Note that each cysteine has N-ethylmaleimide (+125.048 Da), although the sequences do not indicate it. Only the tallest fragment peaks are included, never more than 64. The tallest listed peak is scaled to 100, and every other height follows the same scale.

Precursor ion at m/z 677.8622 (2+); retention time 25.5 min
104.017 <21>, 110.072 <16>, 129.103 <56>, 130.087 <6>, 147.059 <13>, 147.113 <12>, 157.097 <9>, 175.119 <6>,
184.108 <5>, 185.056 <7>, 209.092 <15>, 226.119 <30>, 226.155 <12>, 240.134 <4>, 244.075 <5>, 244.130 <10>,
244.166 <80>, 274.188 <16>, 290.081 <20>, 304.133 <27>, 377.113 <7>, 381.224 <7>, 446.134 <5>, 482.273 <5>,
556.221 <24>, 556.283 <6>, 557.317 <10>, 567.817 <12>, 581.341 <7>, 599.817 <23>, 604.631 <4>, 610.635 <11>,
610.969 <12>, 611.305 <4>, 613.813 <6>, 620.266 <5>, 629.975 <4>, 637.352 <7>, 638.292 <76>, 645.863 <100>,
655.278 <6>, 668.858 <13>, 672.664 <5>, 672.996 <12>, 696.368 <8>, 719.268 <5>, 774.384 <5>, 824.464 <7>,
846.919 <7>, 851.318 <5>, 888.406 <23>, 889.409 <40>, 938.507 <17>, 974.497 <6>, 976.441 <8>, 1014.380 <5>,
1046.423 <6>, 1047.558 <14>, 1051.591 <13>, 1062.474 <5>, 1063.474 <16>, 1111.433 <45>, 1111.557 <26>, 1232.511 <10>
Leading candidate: GVM[Oxidation]INKDVTHPK
Chance of being right: 0.99
Bonds covered: 10 of 11
Protein's organism: Drosophila melanogaster
Observed mass: 1353.710 Da
Explained peaks:
104.017 <21> ?, 110.072 <16> imm. H, 129.103 <56> a2+, 130.087 <6> y1-NH3+, 147.059 <13> ?, 147.113 <12> y1+, 157.097 <9> b2+, 175.119 <6> ?,
184.108 <5> ?, 185.056 <7> ?, 209.092 <15> ?, 226.119 <30> ?, 226.155 <12> y2-H2O+, 240.134 <4> b3-CH4SO+, 244.075 <5> ?, 244.130 <10> ?,
244.166 <80> y2+, 274.188 <16> ?, 290.081 <20> ?, 304.133 <27> b3+, 377.113 <7> ?, 381.224 <7> y3+, 446.134 <5> ?, 482.273 <5> y4+,
556.221 <24> ?, 556.283 <6> b10++, 557.317 <10> ?, 567.817 <12> y10-CH4SO++, 581.341 <7> y5+, 599.817 <23> y10++, 604.631 <4> ?, 610.635 <11> ?,
610.969 <12> ?, 611.305 <4> ?, 613.813 <6> ?, 620.266 <5> ?, 629.975 <4> ?, 637.352 <7> ?, 638.292 <76> ?, 645.863 <100> parent-CH4SO++,
655.278 <6> ?, 668.858 <13> parent-H2O++, 672.664 <5> ?, 672.996 <12> ?, 696.368 <8> y6+, 719.268 <5> ?, 774.384 <5> b7+, 824.464 <7> y7+,
846.919 <7> ?, 851.318 <5> ?, 888.406 <23> ?, 889.409 <40> ?, 938.507 <17> y8+, 974.497 <6> b9+, 976.441 <8> ?, 1014.380 <5> ?,
1046.423 <6> ?, 1047.558 <14> b10-CH4SO+, 1051.591 <13> y9+, 1062.474 <5> ?, 1063.474 <16> ?, 1111.433 <45> ?, 1111.557 <26> b10+, 1232.511 <10> ?

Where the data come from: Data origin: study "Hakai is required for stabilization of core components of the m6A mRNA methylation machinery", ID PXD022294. Species of origin: Drosophila melanogaster. The proteins were cleaved with trypsin. Which instrument and fragmentation? Q Exactive Plus and HCD.